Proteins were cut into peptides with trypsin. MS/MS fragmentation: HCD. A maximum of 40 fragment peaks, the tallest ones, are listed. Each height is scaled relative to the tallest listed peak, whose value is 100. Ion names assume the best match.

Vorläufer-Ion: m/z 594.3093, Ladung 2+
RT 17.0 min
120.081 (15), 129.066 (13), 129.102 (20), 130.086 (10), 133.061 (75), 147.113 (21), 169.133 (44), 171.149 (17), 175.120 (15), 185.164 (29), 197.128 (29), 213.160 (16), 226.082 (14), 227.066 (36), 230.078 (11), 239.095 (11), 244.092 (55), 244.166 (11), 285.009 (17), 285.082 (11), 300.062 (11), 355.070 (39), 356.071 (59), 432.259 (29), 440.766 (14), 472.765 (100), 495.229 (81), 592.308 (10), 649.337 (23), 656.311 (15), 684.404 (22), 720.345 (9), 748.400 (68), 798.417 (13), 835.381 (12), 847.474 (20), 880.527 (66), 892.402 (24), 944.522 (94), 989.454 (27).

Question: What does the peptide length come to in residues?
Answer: 10 residues in total.

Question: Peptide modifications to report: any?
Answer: Yes, the peptide bears oxidation on M6.

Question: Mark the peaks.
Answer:
y1-H2O: 129.10
y1-NH3: 130.09
y1: 147.11
b2-H2O: 226.08
b2-NH3: 227.07
b2: 244.09
y8-CH4SO^2: 440.77
y8^2: 472.77
y5: 649.34
y6-CH4SO: 684.40
y6: 748.40
y7: 847.47
y8-CH4SO: 880.53
y8: 944.52

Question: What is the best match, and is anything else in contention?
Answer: DQPVVM[+15.9949]QNLK
Conf.: 0.99

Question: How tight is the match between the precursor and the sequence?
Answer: m/z calculated: 594.3081. Resulting error: +2.1 ppm.